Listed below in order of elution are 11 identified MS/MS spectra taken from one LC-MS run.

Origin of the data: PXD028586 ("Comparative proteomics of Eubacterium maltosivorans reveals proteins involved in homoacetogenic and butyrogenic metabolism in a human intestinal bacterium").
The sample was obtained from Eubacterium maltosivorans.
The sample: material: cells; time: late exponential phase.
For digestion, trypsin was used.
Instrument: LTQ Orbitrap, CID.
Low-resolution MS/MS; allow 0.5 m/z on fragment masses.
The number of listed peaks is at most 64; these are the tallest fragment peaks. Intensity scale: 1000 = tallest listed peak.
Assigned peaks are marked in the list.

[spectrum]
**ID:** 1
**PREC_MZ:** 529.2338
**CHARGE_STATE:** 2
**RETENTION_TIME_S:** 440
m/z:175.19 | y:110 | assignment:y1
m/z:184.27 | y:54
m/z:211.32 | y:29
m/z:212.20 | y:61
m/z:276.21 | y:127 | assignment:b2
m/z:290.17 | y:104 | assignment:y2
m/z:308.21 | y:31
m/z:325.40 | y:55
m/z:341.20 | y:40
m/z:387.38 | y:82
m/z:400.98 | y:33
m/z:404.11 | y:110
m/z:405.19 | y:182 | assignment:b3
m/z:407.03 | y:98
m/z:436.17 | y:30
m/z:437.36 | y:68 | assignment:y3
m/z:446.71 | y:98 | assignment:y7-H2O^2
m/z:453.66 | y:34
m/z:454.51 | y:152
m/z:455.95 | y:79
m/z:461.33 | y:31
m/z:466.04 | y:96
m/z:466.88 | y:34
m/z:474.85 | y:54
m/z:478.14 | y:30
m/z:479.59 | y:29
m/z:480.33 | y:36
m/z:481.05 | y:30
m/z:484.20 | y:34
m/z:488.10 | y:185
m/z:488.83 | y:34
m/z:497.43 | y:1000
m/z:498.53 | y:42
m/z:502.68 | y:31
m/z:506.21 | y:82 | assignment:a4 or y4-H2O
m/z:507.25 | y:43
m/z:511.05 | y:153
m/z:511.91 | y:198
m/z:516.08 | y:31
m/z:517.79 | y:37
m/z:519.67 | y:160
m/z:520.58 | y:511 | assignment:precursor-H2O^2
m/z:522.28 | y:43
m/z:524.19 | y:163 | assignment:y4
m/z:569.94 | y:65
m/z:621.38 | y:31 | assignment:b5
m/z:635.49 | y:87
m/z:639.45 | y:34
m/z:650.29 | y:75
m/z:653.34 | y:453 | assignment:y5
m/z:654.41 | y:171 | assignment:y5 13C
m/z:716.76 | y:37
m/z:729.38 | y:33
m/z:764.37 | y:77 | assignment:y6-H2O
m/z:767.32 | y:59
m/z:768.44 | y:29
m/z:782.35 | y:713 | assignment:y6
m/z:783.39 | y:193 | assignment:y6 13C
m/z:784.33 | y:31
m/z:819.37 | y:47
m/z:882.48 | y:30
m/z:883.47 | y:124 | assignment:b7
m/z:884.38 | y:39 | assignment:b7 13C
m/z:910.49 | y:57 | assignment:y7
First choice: M(ox)KEESFDR
Confidence in the match: firm
Monoisotopic mass: 1056.4546 Da; Order not fixed by the main ion series: none

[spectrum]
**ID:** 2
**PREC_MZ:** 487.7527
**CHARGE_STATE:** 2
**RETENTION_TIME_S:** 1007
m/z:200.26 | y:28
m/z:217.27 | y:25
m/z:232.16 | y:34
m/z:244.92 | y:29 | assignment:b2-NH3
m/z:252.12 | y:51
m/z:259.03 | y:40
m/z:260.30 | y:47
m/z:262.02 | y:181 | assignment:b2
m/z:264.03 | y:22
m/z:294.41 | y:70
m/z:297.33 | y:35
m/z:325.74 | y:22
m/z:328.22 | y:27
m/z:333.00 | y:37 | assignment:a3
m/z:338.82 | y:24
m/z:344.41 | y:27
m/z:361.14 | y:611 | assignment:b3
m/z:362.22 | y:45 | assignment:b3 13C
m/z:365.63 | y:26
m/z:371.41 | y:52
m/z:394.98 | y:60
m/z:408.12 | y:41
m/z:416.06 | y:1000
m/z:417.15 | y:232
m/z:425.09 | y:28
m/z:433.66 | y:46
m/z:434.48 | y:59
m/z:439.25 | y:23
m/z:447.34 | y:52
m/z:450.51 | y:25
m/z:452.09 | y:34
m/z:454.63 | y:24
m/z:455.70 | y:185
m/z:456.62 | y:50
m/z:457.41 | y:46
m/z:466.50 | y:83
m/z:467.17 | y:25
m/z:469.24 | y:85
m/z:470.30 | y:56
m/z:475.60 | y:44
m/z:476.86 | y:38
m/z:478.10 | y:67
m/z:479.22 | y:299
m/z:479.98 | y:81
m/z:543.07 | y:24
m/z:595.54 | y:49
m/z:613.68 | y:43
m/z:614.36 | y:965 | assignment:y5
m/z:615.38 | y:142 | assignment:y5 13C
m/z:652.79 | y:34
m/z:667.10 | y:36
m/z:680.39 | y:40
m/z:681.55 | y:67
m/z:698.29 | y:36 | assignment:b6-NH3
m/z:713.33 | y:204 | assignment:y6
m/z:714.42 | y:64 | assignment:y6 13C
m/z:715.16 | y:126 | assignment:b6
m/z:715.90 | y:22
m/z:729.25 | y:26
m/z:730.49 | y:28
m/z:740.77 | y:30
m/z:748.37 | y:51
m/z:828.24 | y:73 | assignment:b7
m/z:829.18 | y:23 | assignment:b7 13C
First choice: M(ox)NVPQELK
Confidence in the match: firm
Monoisotopic mass: 973.4903 Da; Order not fixed by the main ion series: M1-N2, P4-E6

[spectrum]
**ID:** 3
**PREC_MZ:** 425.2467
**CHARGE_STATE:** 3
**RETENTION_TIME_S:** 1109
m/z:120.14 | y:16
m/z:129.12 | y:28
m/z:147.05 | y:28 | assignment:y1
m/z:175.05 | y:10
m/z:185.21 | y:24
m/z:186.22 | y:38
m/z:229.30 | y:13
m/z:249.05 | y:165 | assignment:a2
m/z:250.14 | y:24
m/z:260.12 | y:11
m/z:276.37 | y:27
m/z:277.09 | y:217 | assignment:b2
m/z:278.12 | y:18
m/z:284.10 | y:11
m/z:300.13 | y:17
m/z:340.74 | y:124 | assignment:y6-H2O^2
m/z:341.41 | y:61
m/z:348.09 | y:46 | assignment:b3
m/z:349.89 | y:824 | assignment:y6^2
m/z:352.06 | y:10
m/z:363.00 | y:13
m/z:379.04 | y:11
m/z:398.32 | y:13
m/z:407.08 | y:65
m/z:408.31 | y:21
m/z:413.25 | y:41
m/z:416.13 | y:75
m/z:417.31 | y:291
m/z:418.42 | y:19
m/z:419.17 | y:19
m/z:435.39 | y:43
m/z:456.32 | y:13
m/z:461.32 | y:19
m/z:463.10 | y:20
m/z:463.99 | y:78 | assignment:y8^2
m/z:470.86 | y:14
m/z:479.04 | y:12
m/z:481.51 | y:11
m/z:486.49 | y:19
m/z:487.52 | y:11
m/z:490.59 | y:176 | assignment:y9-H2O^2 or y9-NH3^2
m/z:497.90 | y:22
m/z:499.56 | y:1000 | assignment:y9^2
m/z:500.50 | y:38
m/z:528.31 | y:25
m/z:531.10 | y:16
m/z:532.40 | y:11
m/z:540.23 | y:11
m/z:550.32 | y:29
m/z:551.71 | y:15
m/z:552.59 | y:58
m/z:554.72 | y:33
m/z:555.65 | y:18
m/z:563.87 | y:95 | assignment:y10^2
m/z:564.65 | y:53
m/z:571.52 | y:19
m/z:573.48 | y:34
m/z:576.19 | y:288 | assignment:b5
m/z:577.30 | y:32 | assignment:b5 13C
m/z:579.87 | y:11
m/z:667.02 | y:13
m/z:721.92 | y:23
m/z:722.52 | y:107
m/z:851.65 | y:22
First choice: FEALDARPVKK
Confidence in the match: firm
Monoisotopic mass: 1272.7190 Da; Order not fixed by the main ion series: L4-D5, A6-K10

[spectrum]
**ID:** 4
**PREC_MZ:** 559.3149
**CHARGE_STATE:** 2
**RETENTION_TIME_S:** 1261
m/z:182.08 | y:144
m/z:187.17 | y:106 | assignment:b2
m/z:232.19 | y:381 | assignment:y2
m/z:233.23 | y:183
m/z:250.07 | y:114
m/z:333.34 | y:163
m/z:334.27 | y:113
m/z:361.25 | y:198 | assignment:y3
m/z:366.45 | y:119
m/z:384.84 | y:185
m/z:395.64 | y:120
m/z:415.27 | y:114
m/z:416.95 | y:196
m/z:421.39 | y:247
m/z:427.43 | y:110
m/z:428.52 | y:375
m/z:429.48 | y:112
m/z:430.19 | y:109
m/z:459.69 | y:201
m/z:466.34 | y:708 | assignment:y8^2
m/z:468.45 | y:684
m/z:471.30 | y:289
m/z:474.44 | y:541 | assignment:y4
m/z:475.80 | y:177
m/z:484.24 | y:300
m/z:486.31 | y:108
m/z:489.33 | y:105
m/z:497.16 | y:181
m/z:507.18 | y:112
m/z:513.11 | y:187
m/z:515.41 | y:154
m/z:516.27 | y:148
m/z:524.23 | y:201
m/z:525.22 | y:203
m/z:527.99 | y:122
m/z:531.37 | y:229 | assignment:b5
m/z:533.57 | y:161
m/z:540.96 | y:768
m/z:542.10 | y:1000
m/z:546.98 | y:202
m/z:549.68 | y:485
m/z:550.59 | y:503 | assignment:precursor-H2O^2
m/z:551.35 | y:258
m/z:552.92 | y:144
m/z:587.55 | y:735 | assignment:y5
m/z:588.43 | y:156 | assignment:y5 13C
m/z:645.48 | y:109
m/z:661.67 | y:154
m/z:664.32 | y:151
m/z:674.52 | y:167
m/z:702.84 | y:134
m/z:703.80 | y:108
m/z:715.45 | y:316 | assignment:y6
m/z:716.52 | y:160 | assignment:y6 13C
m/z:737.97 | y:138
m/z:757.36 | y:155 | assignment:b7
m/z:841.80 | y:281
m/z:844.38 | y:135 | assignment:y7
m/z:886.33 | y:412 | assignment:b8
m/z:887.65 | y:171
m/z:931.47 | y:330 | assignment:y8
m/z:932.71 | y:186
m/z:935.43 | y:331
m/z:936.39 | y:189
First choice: SVSEKIIEGR
Confidence in the match: firm
Monoisotopic mass: 1116.6139 Da; Order not fixed by the main ion series: S1-V2, G9-R10

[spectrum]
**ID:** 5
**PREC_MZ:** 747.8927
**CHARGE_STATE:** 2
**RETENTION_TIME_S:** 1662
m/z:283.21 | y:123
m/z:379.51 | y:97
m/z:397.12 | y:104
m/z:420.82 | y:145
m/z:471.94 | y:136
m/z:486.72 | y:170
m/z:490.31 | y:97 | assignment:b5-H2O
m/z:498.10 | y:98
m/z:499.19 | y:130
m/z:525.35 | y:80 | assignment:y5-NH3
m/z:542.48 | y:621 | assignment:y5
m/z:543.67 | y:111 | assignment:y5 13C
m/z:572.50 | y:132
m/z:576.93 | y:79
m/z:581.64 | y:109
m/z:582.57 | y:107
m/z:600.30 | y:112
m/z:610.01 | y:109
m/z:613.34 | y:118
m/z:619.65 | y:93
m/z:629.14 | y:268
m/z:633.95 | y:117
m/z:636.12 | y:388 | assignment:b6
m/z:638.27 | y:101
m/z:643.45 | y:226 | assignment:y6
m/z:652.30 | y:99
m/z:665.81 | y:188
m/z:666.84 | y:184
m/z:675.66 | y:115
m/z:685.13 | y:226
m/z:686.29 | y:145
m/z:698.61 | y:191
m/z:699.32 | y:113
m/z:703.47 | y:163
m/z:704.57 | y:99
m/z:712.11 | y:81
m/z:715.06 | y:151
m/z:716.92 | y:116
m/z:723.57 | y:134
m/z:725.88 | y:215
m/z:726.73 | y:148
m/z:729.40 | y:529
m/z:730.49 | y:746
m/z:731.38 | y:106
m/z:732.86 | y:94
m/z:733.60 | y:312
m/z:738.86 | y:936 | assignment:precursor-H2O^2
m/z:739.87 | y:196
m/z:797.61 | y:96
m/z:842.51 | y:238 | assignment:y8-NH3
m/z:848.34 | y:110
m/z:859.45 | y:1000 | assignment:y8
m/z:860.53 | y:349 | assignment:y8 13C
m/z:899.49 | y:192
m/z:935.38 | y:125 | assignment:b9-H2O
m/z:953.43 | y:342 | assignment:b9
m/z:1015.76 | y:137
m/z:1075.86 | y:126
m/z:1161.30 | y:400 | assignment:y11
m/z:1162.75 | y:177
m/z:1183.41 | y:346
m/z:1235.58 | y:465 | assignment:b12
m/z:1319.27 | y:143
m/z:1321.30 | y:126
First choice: YGLSSKDTTPGQIK
Confidence in the match: firm
Monoisotopic mass: 1493.7726 Da; Order not fixed by the main ion series: Y1-L3, S4-K6, D7-T8, P10-Q12, I13-K14

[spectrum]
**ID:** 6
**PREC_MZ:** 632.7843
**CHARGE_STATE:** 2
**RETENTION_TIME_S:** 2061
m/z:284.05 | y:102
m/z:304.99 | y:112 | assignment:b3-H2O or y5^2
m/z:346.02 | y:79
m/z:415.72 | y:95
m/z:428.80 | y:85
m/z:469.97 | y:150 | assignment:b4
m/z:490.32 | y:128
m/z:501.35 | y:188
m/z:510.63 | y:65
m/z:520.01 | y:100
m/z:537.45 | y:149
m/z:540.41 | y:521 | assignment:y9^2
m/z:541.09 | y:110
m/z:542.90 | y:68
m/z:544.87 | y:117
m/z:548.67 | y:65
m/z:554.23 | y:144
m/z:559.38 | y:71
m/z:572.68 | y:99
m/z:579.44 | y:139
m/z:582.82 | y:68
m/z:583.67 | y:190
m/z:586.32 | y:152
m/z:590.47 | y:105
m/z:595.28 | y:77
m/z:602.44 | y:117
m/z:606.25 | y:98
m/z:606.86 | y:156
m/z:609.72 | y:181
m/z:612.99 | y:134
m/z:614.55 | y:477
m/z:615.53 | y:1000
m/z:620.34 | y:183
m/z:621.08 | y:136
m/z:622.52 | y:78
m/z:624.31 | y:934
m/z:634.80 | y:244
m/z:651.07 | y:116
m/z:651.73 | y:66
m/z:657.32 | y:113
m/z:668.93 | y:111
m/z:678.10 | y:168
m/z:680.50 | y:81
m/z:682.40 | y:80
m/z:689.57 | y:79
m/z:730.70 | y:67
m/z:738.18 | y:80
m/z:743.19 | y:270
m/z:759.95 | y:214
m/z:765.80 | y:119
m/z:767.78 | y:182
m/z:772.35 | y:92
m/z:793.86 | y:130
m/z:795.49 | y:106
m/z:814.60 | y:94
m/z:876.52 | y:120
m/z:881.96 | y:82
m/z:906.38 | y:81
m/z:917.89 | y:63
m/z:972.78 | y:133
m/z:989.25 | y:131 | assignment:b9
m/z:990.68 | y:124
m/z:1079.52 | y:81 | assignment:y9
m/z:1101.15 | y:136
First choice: ANHFDAFADEK
Confidence in the match: good
Monoisotopic mass: 1263.5520 Da; Order not fixed by the main ion series: A1-N2, H3-F4, D5-D9, E10-K11

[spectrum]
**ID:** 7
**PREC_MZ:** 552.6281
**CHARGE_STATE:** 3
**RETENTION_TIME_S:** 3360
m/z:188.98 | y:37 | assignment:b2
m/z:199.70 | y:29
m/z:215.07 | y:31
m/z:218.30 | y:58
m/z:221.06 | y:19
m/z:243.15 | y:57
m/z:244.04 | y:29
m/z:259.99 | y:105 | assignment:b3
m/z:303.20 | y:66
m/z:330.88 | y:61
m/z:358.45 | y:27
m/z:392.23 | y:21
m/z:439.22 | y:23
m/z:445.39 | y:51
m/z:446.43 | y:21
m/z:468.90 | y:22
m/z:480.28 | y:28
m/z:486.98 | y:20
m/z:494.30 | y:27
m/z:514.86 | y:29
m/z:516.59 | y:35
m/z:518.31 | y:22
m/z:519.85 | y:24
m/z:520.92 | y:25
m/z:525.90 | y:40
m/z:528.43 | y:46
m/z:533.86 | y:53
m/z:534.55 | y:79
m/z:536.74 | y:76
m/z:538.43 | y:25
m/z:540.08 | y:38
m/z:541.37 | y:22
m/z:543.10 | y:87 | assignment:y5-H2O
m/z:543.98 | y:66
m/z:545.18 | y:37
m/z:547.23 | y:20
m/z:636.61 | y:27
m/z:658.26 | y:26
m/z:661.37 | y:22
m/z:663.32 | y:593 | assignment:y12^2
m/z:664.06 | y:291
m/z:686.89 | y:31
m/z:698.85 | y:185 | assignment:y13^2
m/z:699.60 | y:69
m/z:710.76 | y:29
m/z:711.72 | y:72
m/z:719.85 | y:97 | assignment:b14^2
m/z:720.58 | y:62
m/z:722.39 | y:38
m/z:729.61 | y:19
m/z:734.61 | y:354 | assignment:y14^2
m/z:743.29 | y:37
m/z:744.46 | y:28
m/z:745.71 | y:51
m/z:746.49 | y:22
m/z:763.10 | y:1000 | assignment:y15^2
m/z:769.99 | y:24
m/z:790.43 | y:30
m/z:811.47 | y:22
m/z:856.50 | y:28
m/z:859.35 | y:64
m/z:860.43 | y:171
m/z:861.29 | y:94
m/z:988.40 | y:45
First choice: MGAAPSIPLKEEVDAK
Confidence in the match: good
Monoisotopic mass: 1654.8600 Da; Order not fixed by the main ion series: P5-D14, A15-K16

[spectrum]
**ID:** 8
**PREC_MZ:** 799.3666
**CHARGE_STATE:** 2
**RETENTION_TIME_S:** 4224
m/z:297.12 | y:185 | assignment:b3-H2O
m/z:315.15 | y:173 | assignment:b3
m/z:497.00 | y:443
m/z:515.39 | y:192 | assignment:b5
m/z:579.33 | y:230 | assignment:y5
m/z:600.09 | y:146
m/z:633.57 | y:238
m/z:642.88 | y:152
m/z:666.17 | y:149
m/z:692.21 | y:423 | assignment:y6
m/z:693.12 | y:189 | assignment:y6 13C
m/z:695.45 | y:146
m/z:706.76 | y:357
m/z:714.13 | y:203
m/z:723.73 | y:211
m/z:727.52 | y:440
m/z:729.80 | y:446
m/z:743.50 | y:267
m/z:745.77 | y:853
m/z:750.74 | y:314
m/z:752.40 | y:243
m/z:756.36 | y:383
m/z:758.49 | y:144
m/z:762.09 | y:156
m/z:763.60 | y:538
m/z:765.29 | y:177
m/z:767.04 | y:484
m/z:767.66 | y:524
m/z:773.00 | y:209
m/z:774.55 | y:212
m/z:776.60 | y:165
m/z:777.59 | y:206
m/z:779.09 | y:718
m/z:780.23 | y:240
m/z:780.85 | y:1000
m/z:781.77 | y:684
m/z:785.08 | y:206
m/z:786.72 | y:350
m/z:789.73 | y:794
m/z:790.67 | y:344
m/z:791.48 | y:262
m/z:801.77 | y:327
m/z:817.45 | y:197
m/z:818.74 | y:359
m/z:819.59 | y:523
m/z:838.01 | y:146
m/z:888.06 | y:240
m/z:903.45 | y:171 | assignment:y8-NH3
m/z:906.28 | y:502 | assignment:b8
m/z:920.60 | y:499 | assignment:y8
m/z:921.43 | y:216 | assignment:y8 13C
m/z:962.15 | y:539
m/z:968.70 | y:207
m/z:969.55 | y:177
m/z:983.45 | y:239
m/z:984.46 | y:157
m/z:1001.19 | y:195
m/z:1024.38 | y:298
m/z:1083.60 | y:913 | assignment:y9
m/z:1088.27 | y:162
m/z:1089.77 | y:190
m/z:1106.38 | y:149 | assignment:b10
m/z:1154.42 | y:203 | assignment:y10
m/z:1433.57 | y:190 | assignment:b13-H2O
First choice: EANEAYEVLSDETK
Confidence in the match: firm
Monoisotopic mass: 1596.7155 Da; Order not fixed by the main ion series: E1-N3, E7-V8, D11-K14

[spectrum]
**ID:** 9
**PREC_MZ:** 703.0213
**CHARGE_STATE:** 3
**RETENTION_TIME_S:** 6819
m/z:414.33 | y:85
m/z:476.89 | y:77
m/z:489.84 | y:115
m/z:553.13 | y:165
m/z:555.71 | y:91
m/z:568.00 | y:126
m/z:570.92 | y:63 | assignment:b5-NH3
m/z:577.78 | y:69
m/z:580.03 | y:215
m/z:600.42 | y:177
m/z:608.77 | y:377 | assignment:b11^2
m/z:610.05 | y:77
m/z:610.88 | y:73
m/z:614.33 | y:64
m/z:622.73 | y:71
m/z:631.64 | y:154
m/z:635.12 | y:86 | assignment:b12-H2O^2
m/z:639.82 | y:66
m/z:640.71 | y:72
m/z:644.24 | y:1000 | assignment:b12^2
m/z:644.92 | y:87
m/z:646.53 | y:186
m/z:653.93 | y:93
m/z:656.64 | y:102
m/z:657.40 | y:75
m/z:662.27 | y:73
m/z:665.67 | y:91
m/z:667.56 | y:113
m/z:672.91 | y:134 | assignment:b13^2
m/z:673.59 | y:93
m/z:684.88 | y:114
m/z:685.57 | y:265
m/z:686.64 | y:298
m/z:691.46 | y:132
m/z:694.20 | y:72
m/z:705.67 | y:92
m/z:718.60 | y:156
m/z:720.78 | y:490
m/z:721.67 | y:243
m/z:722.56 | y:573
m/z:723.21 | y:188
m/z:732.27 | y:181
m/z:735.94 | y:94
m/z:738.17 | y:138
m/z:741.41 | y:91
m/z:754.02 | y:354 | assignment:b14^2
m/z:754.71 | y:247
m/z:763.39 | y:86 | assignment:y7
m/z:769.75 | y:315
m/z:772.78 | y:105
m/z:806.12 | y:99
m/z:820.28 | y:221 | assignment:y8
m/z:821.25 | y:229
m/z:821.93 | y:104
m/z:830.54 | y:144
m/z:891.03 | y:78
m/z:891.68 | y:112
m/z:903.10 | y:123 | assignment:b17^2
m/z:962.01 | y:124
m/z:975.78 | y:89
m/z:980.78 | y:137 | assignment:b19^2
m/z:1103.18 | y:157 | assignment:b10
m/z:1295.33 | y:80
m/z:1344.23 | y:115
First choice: GLQDC(pam)MVEGVLAGYPVTGVK
Confidence in the match: good
Monoisotopic mass: 2106.0489 Da; Order not fixed by the main ion series: G1-V10, P15-T17, G18-V19

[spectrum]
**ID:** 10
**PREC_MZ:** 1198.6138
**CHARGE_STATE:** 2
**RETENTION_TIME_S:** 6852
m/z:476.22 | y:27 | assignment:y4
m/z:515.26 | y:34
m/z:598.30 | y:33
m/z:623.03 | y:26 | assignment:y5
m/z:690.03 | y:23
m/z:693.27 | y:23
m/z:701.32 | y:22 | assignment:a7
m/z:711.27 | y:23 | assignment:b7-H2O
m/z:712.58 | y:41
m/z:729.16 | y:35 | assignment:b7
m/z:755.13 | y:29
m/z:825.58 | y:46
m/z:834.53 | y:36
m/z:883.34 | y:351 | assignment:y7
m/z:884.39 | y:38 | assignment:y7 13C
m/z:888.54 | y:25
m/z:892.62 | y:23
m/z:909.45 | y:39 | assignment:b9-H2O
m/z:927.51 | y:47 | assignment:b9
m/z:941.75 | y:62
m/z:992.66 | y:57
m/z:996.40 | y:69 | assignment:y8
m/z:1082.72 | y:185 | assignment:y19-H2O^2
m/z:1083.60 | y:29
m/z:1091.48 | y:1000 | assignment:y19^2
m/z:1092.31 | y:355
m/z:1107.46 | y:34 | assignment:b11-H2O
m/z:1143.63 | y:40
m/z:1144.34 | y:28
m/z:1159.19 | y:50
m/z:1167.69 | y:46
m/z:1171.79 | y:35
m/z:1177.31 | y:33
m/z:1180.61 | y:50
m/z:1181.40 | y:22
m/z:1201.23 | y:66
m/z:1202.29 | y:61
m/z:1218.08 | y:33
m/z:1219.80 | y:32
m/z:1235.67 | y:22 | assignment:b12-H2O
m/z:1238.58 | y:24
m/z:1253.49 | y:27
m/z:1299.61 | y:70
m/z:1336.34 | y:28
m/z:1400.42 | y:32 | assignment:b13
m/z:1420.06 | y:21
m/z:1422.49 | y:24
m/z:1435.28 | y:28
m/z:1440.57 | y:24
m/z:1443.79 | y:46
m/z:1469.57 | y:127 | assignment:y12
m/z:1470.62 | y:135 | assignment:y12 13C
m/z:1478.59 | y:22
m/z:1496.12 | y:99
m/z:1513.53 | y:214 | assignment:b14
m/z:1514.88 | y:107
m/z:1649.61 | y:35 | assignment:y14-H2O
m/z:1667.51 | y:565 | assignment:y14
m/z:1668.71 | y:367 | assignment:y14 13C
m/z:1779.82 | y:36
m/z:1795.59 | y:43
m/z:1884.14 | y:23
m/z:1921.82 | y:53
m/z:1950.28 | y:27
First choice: TLPTTSQPTPTQFLPYFEEAK
Confidence in the match: firm
Monoisotopic mass: 2395.1947 Da; Order not fixed by the main ion series: T1-L2, P3-Q7, P8-T9, P10-F13, P15-Y16, E18-K21

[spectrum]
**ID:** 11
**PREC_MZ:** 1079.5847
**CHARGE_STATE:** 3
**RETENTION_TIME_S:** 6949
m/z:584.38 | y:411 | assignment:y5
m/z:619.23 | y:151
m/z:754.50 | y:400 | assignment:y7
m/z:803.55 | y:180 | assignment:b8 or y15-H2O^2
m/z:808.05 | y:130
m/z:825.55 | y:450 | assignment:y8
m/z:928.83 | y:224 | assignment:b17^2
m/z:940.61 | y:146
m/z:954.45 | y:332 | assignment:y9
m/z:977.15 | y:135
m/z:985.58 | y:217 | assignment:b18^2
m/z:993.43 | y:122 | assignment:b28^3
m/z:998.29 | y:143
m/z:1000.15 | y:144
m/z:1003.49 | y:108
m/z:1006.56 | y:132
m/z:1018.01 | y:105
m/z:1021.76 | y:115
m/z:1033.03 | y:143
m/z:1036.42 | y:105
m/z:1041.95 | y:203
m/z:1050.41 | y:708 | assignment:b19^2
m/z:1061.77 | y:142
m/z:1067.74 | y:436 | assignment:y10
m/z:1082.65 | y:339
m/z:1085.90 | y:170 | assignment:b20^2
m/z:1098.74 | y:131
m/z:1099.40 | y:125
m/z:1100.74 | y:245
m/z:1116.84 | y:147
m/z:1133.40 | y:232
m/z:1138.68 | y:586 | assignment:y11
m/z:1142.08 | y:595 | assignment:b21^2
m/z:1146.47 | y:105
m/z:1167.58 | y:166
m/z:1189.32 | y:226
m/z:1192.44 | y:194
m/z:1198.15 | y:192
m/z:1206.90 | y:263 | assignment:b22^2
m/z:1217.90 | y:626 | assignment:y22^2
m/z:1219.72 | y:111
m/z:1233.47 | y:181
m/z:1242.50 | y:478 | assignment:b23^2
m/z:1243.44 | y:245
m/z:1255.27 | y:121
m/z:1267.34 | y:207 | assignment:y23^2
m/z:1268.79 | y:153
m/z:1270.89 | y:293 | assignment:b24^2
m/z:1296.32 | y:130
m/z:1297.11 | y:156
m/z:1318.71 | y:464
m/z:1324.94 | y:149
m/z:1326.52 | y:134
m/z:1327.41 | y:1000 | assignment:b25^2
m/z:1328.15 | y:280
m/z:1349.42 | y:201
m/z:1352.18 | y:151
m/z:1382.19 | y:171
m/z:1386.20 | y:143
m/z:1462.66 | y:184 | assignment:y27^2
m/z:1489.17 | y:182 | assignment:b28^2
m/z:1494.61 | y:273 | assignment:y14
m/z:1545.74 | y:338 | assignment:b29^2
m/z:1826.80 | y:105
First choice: ALKYNGGVPKDELNNENLEALEAGLPNLLK
Confidence in the match: firm
Monoisotopic mass: 3235.7089 Da; Order not fixed by the main ion series: A1-K3, Y4-G7, P9-E16, P26-L28